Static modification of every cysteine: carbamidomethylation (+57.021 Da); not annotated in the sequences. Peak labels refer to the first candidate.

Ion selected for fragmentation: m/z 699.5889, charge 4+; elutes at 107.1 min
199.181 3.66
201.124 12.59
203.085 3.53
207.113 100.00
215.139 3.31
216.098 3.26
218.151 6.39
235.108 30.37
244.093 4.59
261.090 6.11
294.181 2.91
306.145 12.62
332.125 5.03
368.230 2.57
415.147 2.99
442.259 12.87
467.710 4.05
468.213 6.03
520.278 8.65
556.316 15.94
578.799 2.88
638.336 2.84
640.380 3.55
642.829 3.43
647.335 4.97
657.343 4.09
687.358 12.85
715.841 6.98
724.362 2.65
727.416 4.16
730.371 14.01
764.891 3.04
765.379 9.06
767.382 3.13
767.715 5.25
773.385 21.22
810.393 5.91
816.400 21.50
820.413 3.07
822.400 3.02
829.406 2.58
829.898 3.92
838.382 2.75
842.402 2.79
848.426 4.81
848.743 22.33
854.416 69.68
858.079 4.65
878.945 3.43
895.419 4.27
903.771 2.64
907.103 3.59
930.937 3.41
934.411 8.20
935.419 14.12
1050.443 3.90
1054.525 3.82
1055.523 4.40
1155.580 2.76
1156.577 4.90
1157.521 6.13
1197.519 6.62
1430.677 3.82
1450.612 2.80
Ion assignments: y6 at 640.380; y7 +S at 727.416; y8^2 +R at 442.259; y10^2 +ID at 556.316; y12^2 +SD at 657.343; y14^2 +ES at 765.379; y15^2 +N at 822.400; y16^2 +L at 878.945; y17^3 +R at 638.336; y18^3 +F at 687.358; y19^3 +E at 730.371; y20^3 +E at 773.385; y21^3 +E at 816.400; y22^3 +N at 854.416; b2 +SF at 235.108; y3-NH3 at 368.230; b3-NH3 at 332.125; b21-NH3^2 at 1197.519; a2 at 207.113; internal NE-CO at 216.098; internal NE at 244.093
Assignment: SFNEEEFRLNESSDIDRSPASPLR
Assignment confidence: 0.99
Close rivals: none in contention
Mods: none
Theoretical neutral mass: 2794.3158 Da
Intensity explained: 61%
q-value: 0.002
Source protein: KH domain-containing protein akap-1 (akap-1, Q09285)
Protein positions: 367-390
Protein's organism: Caenorhabditis elegans
Precursor neutral mass: 2794.326 Da

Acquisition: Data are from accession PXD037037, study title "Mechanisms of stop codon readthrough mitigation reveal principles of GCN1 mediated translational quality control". The study covers Caenorhabditis elegans and Homo sapiens. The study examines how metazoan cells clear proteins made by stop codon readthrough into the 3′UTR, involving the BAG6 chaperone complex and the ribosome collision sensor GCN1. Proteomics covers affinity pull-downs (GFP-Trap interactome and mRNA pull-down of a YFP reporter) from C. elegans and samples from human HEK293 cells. Enzyme: trypsin. Fragment spectra were generated by HCD and measured on Q Exactive HF.